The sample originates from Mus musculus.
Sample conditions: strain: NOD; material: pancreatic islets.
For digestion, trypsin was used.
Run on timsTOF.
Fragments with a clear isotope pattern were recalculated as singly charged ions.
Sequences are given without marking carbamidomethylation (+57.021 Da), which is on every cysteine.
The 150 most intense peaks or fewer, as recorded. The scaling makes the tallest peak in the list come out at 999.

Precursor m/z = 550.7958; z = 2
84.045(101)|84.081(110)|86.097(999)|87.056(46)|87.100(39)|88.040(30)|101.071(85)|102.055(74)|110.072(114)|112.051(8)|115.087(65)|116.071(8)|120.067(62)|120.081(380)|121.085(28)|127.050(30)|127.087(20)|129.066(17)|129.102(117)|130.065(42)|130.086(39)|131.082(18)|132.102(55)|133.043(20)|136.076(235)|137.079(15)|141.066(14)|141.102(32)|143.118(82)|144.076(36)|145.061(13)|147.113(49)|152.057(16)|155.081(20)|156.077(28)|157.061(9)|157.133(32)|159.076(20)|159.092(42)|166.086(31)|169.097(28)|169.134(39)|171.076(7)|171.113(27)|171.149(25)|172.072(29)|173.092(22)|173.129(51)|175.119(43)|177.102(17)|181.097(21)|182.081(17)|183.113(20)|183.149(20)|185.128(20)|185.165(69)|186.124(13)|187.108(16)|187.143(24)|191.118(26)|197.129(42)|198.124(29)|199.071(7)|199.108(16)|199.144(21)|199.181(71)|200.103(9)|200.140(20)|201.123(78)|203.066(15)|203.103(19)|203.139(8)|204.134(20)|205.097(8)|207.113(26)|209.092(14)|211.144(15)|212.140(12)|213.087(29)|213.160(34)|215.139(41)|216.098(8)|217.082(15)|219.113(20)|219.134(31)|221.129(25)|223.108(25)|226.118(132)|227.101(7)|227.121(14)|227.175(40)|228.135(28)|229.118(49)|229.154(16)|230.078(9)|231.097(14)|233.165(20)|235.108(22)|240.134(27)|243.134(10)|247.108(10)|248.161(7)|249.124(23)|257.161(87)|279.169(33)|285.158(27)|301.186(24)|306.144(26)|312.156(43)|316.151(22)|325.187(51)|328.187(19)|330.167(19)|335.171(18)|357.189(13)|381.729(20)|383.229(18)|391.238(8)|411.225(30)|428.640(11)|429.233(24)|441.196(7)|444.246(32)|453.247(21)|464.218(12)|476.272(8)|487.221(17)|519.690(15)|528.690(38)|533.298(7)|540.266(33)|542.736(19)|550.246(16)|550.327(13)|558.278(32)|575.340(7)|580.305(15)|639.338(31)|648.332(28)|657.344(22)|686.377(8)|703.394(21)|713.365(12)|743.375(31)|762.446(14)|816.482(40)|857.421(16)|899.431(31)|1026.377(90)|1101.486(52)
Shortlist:
1. ETVVEVPQVT	very likely, 90%
PTMs: none
Formula: C48H81N11O18
Monoisotopic mass: 1099.5761 Da
Share of listed intensity explained: 13%
Cleavages seen: 7 of 9
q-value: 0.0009
Protein's organism: Mus musculus
Measured neutral mass: 1099.577 Da
Termini: one end was not made by the enzyme
Marked peaks: 120.067 [y(1)], 219.134 [y(2)], 444.246 [y(4)], 231.097 [b(2)], 330.167 [b(3)], 429.233 [b(4)], 558.278 [b(5)], 657.344 [b(6)], 201.123 [y(2)-H2O], 213.087 [b(2)-H2O], 312.156 [b(3)-H2O], 411.225 [b(4)-H2O], 540.266 [b(5)-H2O], 639.338 [b(6)-H2O], 102.055 [a(1)], 203.103 [a(2)], 84.045 [Imm-E-H2O], 101.071 [Imm-Q]